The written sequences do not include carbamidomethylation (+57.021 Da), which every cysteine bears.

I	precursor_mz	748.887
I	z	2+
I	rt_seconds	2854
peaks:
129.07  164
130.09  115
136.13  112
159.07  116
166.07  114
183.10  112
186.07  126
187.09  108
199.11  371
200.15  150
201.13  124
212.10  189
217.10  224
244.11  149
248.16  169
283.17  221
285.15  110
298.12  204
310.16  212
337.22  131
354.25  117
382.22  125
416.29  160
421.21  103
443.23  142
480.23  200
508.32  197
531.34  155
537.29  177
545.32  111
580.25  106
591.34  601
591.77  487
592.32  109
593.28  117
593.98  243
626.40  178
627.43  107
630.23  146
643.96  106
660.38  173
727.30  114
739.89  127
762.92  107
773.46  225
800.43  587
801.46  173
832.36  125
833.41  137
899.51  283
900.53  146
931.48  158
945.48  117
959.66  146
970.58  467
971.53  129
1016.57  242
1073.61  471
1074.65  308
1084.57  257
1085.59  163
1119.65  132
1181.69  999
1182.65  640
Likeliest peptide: ESVPNAVYEFLTK
Estimated confidence: confident
Other contenders: none
Modifications: none; Backbone bonds with an ion: 8 of 12; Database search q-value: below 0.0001; Protein match: Nicotinamide-nucleotide adenylyltransferase (Nmar_0960, A9A2E5); Species: Nitrosopumilus maritimus; Order not shown by the fragments: E1-S2, Y8-E9, F10-L11, T12-K13
Peaks accounted for: 1181.69 -> y10; 1182.65 -> y10 13C; 591.34 -> y10++; 800.43 -> y6; 970.58 -> y8; 199.11 -> b2-H2O; 899.51 -> y7; 1084.57 -> y9; 217.10 -> b2; 298.12 -> b3-H2O; 508.32 -> y4; 801.46 -> y6 13C; 248.16 -> y2; 129.07 -> y1-H2O; 1085.59 -> y9 13C; 900.53 -> y7 13C; 971.53 -> y8 13C; 739.89 -> prec-H2O++; 136.13 -> imm(Y); 580.25 -> b6-H2O

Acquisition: The sample originates from Nitrosopumilus maritimus SCM1. Experimental condition: strain: SCM1; material: whole cells; medium: trace metal clean medium with 1 mM ammonia. Proteolytic enzyme: trypsin. Measured on Orbitrap Fusion. Fragment masses are of low resolution, good to about 0.5 m/z.